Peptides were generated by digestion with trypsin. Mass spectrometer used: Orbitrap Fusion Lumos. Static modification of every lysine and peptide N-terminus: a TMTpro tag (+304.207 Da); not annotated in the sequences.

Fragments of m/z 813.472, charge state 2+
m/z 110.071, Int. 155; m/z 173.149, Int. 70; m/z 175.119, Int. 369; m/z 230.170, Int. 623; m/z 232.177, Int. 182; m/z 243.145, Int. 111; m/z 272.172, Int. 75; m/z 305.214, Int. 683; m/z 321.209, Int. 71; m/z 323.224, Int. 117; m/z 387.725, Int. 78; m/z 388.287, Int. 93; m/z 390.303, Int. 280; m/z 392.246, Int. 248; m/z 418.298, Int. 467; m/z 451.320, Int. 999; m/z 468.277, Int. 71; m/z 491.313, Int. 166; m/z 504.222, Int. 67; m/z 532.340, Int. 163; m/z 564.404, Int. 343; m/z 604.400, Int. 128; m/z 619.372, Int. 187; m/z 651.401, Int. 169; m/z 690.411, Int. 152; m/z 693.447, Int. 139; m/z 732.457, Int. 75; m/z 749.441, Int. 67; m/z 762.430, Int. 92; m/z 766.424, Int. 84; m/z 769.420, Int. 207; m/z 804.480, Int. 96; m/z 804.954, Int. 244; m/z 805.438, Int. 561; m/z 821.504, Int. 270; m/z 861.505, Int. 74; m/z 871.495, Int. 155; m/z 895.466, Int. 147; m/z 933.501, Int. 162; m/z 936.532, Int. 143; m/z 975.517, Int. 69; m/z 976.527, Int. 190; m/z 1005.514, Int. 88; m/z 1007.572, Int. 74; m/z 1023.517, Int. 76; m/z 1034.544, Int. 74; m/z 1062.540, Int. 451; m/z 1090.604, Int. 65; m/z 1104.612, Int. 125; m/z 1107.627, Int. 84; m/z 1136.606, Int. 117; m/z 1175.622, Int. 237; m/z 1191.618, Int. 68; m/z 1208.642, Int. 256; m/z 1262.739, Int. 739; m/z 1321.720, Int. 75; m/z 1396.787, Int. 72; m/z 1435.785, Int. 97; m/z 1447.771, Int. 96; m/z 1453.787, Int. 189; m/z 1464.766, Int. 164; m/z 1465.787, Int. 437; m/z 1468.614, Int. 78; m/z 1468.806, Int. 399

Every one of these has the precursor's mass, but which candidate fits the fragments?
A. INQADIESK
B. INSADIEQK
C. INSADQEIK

Best fit: C

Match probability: 99%
Ion assignments:
m/z 451.320: y1
m/z 305.214: cleaved tag
m/z 805.438: b5
m/z 418.298: b1
m/z 1062.540: b7
m/z 564.404: y2
m/z 390.303: a1
m/z 821.504: y4
m/z 1208.642: y8
m/z 804.954: precursor-NH3++
m/z 1175.622: b8
m/z 619.372: b3
m/z 532.340: b2
m/z 933.501: b6
m/z 690.411: b4
m/z 936.532: y5
m/z 693.447: y3
m/z 1034.544: a7
m/z 1007.572: y6
m/z 1191.618: y8-NH3